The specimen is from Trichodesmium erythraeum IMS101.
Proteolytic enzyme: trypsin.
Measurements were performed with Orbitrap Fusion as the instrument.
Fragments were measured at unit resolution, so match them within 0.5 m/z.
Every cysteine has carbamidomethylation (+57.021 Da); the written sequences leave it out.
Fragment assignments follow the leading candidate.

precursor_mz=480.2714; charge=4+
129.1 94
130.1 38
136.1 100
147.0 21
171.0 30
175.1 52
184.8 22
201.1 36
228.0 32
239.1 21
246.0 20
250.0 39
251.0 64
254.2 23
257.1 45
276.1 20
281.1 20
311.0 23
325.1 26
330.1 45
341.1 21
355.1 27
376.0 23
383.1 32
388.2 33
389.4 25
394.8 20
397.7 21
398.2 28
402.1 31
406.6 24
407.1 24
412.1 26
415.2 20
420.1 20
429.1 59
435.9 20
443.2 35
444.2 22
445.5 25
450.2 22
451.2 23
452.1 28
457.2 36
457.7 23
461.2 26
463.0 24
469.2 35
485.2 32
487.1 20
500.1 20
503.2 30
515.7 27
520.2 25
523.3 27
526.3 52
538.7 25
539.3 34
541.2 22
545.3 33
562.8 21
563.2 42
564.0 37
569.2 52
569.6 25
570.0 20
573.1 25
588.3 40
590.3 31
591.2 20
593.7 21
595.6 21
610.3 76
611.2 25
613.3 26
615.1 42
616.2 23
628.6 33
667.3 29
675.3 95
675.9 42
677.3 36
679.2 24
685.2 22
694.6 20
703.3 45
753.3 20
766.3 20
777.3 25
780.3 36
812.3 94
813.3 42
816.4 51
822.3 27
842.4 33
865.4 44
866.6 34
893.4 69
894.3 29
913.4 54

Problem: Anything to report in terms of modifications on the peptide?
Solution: No, there is none to report.

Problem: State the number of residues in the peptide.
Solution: A total of 18 residues.

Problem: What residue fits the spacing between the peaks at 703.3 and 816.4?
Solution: For a gap of 113.1, the match is leucine or isoleucine (L/I), with residue mass 113.1.

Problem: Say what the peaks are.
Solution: y1 (147.0), y3 (388.2), y4 (503.2), y5 (590.3), y6 (703.3), y7 (816.4), y8 (913.4), y9++ (539.3), b4 (330.1), b5 (443.2), b6 (500.1), b7 (615.1), b9 (842.4), b16++ (822.3), y2-H2O (257.1), Y immonium (136.1)

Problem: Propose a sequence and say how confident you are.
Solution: KSGGIGDLNYPLLSDIKK
Reliability: 0.99
Not ruled out: -

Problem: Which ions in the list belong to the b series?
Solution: b4, b5, b6, b7, b9 and b16.